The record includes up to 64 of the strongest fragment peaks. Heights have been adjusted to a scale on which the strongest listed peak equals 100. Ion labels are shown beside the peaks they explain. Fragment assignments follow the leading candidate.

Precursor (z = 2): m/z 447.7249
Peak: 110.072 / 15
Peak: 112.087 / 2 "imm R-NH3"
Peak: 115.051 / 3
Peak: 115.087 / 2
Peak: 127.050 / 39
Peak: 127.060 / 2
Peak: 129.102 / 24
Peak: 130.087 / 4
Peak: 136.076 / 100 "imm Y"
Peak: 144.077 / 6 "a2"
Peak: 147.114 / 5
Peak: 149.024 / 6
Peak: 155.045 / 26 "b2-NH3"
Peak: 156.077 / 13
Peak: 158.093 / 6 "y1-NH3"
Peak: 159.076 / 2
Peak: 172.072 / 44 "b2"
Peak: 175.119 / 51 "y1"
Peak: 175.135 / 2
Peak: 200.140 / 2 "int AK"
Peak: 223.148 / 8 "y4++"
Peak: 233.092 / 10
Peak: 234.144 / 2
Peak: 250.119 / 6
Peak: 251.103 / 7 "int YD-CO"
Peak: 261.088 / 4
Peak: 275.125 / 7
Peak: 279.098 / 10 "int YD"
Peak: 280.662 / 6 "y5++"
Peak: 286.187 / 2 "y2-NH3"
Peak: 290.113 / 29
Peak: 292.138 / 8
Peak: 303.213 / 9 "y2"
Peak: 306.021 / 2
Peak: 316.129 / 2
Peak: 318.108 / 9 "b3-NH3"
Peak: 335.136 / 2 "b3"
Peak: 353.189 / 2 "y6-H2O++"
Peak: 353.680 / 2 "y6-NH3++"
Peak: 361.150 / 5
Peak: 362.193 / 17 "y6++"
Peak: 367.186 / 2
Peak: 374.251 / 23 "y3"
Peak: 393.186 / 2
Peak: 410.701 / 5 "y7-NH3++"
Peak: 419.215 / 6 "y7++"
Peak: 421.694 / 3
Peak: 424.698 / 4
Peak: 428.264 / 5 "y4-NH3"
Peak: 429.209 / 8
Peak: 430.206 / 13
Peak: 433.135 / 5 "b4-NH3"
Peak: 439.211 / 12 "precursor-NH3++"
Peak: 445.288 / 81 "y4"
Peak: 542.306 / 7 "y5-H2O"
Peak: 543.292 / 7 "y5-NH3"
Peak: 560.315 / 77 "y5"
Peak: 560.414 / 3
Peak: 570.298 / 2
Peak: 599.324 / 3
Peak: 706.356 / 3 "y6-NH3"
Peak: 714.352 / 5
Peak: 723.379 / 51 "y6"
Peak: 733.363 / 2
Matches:
1. GNYDAAKR [high]
Formula: C37H59N13O13
Calculated monoisotopic mass: 893.4355 Da
Mass error: -0.3 ppm
Observed mass: 893.435 Da
Residues whose order the peaks leave open: none

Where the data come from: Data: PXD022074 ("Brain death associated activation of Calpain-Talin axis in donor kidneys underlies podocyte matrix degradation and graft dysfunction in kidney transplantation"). Taxon: Homo sapiens. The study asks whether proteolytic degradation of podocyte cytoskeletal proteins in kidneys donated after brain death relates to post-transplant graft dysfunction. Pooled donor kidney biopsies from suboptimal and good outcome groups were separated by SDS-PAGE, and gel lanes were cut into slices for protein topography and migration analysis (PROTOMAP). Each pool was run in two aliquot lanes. Experimental condition: run type: fraction series; material: kidney cortex biopsy, pooled; fraction: gel slice 24. Digestion of the proteins employed trypsin. The measurements were made on Q Exactive HF.